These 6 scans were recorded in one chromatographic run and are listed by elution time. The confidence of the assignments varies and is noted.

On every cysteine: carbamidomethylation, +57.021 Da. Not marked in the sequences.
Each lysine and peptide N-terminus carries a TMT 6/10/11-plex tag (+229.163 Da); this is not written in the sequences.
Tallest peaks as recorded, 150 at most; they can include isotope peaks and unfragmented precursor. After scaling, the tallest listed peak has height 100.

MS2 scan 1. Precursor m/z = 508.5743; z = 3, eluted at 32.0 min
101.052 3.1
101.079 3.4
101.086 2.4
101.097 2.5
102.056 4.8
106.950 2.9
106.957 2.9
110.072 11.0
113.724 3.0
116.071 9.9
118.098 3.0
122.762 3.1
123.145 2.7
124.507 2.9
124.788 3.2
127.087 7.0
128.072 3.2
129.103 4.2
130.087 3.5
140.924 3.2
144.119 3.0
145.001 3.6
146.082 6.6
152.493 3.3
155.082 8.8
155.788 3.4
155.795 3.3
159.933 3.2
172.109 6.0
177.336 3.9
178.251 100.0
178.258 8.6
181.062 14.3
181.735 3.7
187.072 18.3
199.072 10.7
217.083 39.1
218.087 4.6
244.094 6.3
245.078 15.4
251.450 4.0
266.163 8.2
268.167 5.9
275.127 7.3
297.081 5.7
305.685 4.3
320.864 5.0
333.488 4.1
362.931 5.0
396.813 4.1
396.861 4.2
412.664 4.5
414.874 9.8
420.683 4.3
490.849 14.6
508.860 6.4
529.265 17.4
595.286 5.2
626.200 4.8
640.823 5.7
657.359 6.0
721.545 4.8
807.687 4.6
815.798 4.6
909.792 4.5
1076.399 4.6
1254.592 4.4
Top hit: no peptide assigned

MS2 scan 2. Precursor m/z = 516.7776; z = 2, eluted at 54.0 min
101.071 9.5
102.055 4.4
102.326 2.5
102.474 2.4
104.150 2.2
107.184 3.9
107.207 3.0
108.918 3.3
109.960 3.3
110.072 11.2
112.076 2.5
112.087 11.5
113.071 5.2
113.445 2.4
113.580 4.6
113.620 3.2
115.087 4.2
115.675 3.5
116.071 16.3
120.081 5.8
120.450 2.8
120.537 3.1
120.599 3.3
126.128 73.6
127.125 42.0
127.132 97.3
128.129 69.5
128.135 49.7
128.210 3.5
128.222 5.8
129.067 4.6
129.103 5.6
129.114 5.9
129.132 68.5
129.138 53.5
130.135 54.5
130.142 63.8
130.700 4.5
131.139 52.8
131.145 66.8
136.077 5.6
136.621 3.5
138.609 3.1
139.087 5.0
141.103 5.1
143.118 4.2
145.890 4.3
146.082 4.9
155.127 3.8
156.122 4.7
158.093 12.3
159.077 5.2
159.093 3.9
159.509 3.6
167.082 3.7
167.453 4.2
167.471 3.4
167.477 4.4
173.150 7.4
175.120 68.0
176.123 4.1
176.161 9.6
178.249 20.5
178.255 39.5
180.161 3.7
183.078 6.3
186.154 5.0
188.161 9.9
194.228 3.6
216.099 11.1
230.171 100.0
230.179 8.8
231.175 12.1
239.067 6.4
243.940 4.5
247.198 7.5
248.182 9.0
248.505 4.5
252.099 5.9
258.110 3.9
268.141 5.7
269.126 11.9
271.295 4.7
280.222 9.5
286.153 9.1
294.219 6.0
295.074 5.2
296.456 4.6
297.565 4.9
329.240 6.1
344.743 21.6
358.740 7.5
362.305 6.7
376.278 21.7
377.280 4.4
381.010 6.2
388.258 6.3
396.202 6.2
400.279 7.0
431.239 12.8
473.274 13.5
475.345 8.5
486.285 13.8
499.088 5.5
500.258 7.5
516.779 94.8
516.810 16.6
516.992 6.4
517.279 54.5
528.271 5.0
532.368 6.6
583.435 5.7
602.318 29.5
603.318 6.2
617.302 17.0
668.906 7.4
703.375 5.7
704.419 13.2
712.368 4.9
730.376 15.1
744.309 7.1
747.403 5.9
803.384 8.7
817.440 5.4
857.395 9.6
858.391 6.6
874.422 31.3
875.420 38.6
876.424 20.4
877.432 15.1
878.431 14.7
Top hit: no reliable match

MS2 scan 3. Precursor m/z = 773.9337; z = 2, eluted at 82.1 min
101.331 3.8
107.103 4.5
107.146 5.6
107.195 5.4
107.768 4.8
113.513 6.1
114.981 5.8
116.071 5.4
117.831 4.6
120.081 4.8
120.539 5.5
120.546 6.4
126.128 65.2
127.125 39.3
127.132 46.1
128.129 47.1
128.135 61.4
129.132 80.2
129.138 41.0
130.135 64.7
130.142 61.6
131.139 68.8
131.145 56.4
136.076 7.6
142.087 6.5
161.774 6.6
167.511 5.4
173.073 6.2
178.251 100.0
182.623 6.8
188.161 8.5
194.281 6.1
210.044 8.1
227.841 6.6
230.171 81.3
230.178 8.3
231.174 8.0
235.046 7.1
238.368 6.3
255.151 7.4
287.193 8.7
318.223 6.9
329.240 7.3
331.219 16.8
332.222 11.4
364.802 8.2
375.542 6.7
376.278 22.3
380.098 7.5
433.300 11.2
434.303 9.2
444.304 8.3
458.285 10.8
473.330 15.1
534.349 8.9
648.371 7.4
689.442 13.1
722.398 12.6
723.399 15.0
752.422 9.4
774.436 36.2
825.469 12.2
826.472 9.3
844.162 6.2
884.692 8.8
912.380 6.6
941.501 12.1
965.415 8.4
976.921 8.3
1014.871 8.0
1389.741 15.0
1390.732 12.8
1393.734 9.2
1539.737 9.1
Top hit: TIYDGSFTGK
Conf.: very likely, 85%
Modified residues: only the fixed ones | Matched intensity: 61% | Protein: Uncharacterized protein (Dhaf_1580, B8FPA5)
Peak assignments: immonium F (120.081); reporter ion (126.128); reporter ion (127.125); reporter ion (127.132); reporter ion (128.129); reporter ion (128.135); reporter ion (129.132); reporter ion (129.138); reporter ion (130.135); reporter ion (130.142); reporter ion (131.139); reporter ion (131.145); immonium Y (136.076); whole tag (230.171); whole tag isotope (231.174); b_1 (331.219); y_1 (376.278); y_2 (433.300); b_2 (444.304); y_3 (534.349); b_4 (722.398); y_6 (825.469); y_6 isotope (826.472)

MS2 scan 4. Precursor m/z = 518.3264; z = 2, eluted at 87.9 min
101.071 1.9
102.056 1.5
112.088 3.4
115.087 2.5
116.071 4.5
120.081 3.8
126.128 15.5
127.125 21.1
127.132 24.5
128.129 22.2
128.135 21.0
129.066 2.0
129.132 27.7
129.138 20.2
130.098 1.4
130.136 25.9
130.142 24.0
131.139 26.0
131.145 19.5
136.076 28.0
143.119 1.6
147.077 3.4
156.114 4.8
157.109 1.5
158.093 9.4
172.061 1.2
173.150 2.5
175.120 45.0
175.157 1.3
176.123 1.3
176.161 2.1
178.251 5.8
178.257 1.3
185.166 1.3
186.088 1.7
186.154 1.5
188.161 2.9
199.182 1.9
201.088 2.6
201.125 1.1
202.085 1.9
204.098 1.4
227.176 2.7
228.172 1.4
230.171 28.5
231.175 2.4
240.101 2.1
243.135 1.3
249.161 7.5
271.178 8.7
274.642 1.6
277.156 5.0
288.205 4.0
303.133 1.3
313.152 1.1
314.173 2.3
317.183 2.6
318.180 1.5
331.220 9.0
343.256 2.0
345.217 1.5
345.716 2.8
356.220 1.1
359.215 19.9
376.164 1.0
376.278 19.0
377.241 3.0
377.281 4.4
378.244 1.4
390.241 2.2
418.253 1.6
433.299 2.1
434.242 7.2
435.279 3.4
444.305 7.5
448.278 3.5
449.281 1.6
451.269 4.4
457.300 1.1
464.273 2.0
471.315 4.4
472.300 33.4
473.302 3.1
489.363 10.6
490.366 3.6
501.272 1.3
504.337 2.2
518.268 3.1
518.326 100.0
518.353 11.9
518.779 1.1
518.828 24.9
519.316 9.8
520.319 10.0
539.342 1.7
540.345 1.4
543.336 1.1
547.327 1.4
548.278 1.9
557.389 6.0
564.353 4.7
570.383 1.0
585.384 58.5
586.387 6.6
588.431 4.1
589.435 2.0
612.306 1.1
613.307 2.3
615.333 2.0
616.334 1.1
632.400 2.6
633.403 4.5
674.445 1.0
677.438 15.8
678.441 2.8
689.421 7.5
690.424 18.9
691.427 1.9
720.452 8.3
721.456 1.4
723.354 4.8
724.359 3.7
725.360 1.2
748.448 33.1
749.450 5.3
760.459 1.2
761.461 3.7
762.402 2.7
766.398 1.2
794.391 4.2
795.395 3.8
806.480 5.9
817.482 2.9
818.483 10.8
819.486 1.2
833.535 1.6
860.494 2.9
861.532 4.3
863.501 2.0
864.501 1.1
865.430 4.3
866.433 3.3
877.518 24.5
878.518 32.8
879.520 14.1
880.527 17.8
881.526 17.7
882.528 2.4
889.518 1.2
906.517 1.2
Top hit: unidentified

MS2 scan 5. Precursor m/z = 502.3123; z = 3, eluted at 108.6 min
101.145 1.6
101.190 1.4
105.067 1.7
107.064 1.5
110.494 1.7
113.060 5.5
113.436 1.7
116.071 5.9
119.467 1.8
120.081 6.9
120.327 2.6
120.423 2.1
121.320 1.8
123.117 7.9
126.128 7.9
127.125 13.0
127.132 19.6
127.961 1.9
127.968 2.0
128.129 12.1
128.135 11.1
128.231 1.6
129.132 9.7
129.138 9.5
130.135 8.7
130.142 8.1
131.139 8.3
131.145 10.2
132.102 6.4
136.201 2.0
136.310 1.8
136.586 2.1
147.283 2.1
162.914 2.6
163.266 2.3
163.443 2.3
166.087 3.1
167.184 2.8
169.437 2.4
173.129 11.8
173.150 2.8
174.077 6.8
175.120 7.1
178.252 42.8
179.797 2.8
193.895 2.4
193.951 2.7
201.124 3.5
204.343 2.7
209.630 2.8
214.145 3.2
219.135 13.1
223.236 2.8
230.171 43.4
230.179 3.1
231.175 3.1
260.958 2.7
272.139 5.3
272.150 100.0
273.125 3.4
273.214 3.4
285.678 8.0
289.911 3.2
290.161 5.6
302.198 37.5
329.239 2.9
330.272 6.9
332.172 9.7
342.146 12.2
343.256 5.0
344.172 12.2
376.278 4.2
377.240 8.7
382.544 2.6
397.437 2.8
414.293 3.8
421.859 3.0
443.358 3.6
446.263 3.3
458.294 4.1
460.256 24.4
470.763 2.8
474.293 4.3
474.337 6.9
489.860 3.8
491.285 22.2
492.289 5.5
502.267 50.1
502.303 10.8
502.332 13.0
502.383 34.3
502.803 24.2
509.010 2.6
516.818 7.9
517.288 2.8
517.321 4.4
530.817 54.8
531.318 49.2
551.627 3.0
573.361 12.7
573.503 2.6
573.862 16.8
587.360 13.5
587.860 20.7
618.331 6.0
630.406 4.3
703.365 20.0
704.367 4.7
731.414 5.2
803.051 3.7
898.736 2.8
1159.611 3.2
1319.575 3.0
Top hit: FNPDKIISI
Conf.: very likely, 95%
Modified residues: only the fixed ones | Matched intensity: 35% | Protein: D-lactate dehydrogenase (Cytochrome) (Dhaf_4382, B8FVI5)
Peak assignments: immonium F (120.081); reporter ion (126.128); reporter ion (127.125); reporter ion (127.132); reporter ion (128.129); reporter ion (128.135); reporter ion (129.132); reporter ion (129.138); reporter ion (130.135); reporter ion (130.142); reporter ion (131.139); reporter ion (131.145); y_1 (132.102); y_2-H2O (201.124); y_2 (219.135); whole tag (230.171); whole tag isotope (231.175); b_1 (377.240); b_2 (491.285); b_2 isotope (492.289); b_5++ (530.817); b_5++ isotope (531.318); b_6++ (587.360); b_4 (703.365); b_4 isotope (704.367)

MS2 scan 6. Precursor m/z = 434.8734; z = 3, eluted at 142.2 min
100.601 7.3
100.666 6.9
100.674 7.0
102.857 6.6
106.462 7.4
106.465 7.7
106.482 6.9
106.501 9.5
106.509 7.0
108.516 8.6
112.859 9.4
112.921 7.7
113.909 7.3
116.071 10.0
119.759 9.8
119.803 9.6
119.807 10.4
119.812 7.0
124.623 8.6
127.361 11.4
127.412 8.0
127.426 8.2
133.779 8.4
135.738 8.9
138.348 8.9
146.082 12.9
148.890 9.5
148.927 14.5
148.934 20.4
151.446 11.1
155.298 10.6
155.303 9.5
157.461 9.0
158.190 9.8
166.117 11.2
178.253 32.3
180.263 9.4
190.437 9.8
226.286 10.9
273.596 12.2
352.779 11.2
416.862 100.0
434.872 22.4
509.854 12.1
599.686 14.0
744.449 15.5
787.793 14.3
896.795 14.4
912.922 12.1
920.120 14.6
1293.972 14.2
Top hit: unknown

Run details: The sample under study is from Desulfitobacterium hafniense DCB-2. Sample details: strain: DCB-2; material: cells; extract: OFF-Gel peptide fraction; fraction: 06. Peptides were produced with trypsin as the protease. Spectra were acquired by HCD fragmentation; the instrument was Orbitrap Fusion Lumos.